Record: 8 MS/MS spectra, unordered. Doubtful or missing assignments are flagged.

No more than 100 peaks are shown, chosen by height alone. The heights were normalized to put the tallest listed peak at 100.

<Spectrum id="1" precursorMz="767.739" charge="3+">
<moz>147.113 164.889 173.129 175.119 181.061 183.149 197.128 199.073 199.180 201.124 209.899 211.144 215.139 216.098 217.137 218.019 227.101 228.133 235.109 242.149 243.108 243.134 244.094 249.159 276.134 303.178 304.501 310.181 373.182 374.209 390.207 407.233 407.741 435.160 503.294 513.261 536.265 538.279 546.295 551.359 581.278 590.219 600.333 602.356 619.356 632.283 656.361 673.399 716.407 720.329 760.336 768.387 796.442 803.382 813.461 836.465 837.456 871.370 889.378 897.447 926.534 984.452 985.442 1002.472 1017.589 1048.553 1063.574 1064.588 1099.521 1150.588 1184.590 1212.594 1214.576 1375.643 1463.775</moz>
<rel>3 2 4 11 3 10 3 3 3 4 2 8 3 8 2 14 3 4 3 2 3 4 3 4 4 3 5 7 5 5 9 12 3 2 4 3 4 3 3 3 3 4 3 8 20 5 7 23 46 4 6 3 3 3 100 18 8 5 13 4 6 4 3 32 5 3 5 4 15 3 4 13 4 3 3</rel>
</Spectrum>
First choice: EAFFHQELPLYIPPPIFSR
Confidence in the match: almost certain, 99%
Next best: nothing close
Share of listed intensity explained: 58%; Organism: Homo sapiens; Order not shown by the fragments: E1-H5, P15-S18
Interpreted peaks:
* 813.461 = y7
* 716.407 = y6
* 1002.472 = b8
* 619.356 = y5
* 1099.521 = b9
* 889.378 = b7
* 1212.594 = b10
* 407.233 = y7(2+)
* 175.119 = y1
* 183.149 = int(LP-CO)
* 211.144 = int(LP)
* 310.181 = y5(2+)
* 760.336 = b6
* 926.534 = y8
* 871.370 = b7-H2O
* 374.209 = int(PLY)
* 632.283 = b5
* 984.452 = b8-H2O
* 243.134 = int(EL)
* 985.442 = b8-NH3
* 215.139 = int(EL-CO)
* 1375.643 = b11
* 796.442 = y7-NH3
* 235.109 = int(FS)

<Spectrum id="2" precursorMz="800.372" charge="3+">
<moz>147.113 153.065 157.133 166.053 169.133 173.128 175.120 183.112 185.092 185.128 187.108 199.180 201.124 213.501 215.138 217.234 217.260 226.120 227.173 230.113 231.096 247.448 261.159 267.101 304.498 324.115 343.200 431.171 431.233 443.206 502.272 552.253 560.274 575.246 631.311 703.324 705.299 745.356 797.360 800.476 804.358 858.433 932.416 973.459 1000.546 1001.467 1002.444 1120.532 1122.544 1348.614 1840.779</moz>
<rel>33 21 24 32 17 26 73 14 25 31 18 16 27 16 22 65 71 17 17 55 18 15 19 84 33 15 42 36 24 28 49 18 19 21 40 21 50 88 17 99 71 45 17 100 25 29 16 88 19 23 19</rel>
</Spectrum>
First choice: SFAHFDVQSM(+15.99)LFDLNEAAANR
Confidence in the match: almost certain, 99%
Next best: nothing close
Share of listed intensity explained: 43%; Organism: Homo sapiens; Order not shown by the fragments: S1-H4, F5-D6, S9-L11, A18-N20
Interpreted peaks:
* 973.459 = y9
* 745.356 = y7
* 1120.532 = y10
* 175.120 = y1
* 804.358 = b7
* 705.299 = b6
* 502.272 = y5
* 858.433 = y8
* 631.311 = y6
* 1001.467 = b9-H2O
* 443.206 = b4
* 431.233 = y4
* 575.246 = b10-NH3(2+)
* 261.159 = int(LF)
* 552.253 = y10-NH3(2+)
* 932.416 = b8
* 1002.444 = b9-NH3

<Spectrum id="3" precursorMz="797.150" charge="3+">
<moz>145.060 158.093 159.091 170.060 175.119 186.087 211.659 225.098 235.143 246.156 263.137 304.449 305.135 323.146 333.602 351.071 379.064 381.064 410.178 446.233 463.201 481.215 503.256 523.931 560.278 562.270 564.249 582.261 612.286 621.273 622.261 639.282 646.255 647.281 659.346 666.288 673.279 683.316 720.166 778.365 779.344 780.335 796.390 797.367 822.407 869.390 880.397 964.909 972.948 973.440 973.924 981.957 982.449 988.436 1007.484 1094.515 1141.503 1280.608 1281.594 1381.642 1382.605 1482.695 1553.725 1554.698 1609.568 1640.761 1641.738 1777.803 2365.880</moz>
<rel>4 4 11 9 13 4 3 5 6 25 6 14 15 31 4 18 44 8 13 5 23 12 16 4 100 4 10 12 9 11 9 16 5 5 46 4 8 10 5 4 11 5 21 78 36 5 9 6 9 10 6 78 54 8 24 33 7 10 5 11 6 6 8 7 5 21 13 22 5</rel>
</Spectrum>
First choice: FWKLSLSLFLVAVLVKVAEAR
Confidence in the match: about even, 60%
Next best: nothing close
Interpreted peaks:
* 246.156 = y2
* 175.119 = y1
* 159.091 = immonium W
* 446.233 = y4
* 158.093 = y1-NH3

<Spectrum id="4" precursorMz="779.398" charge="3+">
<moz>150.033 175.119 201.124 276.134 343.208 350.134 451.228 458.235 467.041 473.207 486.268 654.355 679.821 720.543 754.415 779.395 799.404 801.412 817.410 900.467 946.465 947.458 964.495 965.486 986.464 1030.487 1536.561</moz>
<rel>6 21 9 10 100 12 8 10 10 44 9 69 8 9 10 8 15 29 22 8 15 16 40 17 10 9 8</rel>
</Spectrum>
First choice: SLSLQYSAKDLTEGKEYTFR
Confidence in the match: highly likely, 90%
Next best: nothing close
Share of listed intensity explained: 23%; Organism: Homo sapiens; Order not shown by the fragments: S1-L2, S3-K9, D10-T12, G14-F19
Interpreted peaks:
* 654.355 = b12(2+)
* 175.119 = y1
* 201.124 = b2
* 679.821 = y11(2+)
* 900.467 = y7
* 779.395 = precursor(3+)

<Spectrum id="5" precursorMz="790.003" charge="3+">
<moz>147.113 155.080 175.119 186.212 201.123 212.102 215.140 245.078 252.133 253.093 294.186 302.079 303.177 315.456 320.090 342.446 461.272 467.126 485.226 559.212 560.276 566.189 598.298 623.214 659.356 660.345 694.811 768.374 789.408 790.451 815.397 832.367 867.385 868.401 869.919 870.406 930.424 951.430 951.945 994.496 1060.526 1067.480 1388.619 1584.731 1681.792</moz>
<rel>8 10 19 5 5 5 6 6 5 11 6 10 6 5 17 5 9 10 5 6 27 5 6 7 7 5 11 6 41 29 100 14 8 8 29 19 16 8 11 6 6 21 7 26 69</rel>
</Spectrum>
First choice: DGM(+15.99)M(+15.99)YGPPVGTYHDPSAQEAGR
Confidence in the match: almost certain, 99%
Next best: nothing close
Share of listed intensity explained: 63%; Organism: Homo sapiens; Order not shown by the fragments: D1-M3, P8-V9, G10-Y12, P15-A17, Q18-E19, A20-G21
Interpreted peaks:
* 815.397 = y8
* 1681.792 = y16
* 869.919 = y17(2+)
* 560.276 = y5
* 1584.731 = y15
* 1067.480 = y10
* 175.119 = y1
* 320.090 = b3
* 930.424 = y9
* 253.093 = int(HD)
* 694.811 = y13(2+)
* 155.080 = int(GP)
* 302.079 = b3-H2O
* 467.126 = b4
* 951.430 = y18(2+)
* 1388.619 = y13
* 623.214 = b6-CH4SO
* 303.177 = y3
* 252.133 = int(GPP)
* 566.189 = b5-CH4SO

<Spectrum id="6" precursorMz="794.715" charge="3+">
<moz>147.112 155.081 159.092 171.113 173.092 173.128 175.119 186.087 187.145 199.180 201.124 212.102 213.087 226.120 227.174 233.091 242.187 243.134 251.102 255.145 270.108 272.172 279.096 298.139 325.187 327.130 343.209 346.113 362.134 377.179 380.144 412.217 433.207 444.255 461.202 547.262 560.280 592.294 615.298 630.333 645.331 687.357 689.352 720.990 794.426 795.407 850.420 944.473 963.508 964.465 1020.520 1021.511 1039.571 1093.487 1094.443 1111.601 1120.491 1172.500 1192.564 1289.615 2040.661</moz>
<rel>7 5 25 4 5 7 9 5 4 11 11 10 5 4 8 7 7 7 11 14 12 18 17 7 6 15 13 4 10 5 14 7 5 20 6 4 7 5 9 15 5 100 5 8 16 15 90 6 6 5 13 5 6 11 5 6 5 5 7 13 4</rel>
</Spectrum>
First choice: YDTVLKDEEPGDGLYGWTAPR
Confidence in the match: almost certain, 99%
Next best: nothing close
Share of listed intensity explained: 71%; Organism: Homo sapiens; Order not shown by the fragments: Y1-D2, V4-L5, K6-E8, G11-D12
Interpreted peaks:
* 687.357 = y6
* 850.420 = y7
* 159.092 = immonium W
* 444.255 = y4
* 272.172 = y2
* 279.096 = b2
* 630.333 = y5
* 327.130 = int(PGDG)
* 380.144 = b3
* 255.145 = y2-NH3
* 1289.615 = y12
* 343.209 = y3
* 1020.520 = y9
* 270.108 = int(PGD)
* 1093.487 = b9
* 201.124 = int(TV)
* 251.102 = a2
* 362.134 = b3-H2O
* 615.298 = b11-H2O(2+)
* 175.119 = y1
* 173.128 = int(TV-CO)
* 1192.564 = y11
* 242.187 = int(LK)
* 461.202 = b4-H2O
* 963.508 = y8
* 155.081 = int(PG)
* 592.294 = b5
* 964.465 = b8
* 173.092 = int(TA)
* 171.113 = int(GL)
* 547.262 = b9(2+)

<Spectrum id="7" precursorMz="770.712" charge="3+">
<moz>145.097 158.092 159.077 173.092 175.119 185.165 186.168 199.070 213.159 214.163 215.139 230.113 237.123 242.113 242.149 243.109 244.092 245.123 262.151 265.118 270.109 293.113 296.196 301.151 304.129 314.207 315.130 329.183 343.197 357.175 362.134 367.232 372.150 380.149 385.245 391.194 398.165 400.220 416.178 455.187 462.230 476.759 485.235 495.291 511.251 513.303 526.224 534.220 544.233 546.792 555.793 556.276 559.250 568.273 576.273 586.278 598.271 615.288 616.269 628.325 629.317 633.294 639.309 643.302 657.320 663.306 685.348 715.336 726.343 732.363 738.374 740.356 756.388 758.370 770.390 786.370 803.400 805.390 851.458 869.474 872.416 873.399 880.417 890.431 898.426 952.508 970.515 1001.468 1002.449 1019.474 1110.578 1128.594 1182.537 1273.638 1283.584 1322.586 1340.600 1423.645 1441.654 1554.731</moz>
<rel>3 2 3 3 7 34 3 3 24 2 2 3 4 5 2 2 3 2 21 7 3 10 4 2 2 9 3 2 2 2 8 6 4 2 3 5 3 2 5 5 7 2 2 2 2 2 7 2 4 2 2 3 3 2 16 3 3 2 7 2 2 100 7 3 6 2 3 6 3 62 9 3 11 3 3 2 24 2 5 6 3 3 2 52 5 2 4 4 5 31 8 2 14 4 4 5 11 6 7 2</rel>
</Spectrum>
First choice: LQEASGVADALQARLDQAC[+58.0055]HR
Confidence in the match: highly likely, 90%
Next best: nothing close
Organism: Homo sapiens
Interpreted peaks:
* 756.388 = b8
* 738.374 = b8-H2O
* 175.119 = y1
* 544.233 = y4
* 586.278 = b6
* 685.348 = b7
* 158.092 = y1-NH3
* 343.197 = a3
* 1554.731 = y13
* 568.273 = b6-H2O
* 242.149 = b2
* 511.251 = b5-H2O

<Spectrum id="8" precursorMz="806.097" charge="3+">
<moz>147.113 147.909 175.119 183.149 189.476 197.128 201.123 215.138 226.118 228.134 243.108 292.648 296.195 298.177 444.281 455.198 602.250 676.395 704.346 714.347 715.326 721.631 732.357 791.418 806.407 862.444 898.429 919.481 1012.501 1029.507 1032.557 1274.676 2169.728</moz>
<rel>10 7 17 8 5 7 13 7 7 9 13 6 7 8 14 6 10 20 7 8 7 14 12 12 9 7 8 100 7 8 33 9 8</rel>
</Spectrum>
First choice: QLTEM(+15.99)LPSILNQLGADSLTSLR
Confidence in the match: highly likely, 90%
Next best: nothing close
Share of listed intensity explained: 74%; Organism: Homo sapiens; Order not shown by the fragments: Q1-L6, P7-I9, N11-Q12, S17-L21
Interpreted peaks:
* 919.481 = y9
* 1032.557 = y10
* 676.395 = y6
* 175.119 = y1
* 201.123 = int(SI)
* 243.108 = int(NQ)
* 732.357 = b6
* 791.418 = y7
* 602.250 = b5-NH3
* 1274.676 = y12
* 228.134 = int(LN)
* 298.177 = int(LPS)
* 1029.507 = b9
* 714.347 = b6-H2O
* 898.429 = b8-H2O
* 197.128 = int(LT-H2O)
* 1012.501 = b9-NH3
* 715.326 = b6-NH3
* 862.444 = y8
* 215.138 = int(LT)

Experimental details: Source organism: Homo sapiens. The proteins underwent trypsin digestion. What were the spectra measured on? Q Exactive HF. Fragments with a clear isotope pattern were recalculated as singly charged ions.